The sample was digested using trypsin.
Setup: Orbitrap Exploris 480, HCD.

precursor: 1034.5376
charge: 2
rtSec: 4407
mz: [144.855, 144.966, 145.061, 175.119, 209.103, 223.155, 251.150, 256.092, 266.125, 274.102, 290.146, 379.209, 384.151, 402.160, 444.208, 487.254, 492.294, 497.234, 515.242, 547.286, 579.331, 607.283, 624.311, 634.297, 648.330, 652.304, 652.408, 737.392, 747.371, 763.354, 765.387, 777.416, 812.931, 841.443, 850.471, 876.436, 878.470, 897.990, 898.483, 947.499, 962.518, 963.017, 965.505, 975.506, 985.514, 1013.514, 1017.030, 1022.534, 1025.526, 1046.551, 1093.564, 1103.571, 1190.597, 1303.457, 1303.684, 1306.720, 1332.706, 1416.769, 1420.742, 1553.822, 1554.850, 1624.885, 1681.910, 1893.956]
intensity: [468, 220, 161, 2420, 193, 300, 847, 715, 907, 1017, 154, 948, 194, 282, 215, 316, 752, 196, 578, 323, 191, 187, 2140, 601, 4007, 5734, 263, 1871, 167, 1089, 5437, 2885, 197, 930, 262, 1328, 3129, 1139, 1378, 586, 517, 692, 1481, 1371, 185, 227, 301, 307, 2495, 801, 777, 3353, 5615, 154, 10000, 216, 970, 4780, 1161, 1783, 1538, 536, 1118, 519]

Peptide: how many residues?
The peptide is 21 residues long.

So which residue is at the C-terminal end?
It is arginine (R).

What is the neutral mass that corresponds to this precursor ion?
Neutral mass = 2 × (m/z − 1.00728) = 2067.061 Da.

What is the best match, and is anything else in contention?
GSEIGAHILSGAVLDTSGLDR
ID confidence: firm

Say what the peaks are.
y13	1303.684
b7	652.304
y12	1190.597
b8	765.387
y14	1416.769
y6	648.330
y11	1103.571
b9	878.470
y15++	777.416
precursor-H2O++	1025.526
y1	175.119
a7	624.311
a8	737.392
y15	1553.822
b10	965.505
y9	975.506
y8	876.436
b15	1420.742
y18++	897.990
y17	1681.910
y7	763.354
b3	274.102
IGAH internal	379.209
y17++	841.443
GAH internal	266.125
HI internal	251.150
y10	1046.551
b12	1093.564
b3-H2O	256.092
y19++ isotope	963.017
b7-H2O	634.297
b6	515.242
y16	1624.885
b20	1893.956
y19++	962.518
y5	547.286
a6	487.254
b11	1022.534
HI-CO internal	223.155
a9	850.471
b5	444.208
y16++	812.931
b6-H2O	497.234
AH internal	209.103
b8-H2O	747.371
b2	145.061
y2	290.146

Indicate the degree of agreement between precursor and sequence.
Error in ppm: +0.5 (calculated m/z 1034.5371).

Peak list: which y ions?
y1, y2, y5, y6, y7, y8, y9, y10, y11, y12, y13, y14, y15, y16, y17, y18 and y19.

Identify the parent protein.
Electron transfer flavoprotein-ubiquinone oxidoreductase (Pden_0425, A1AZ45), residues 44 to 64.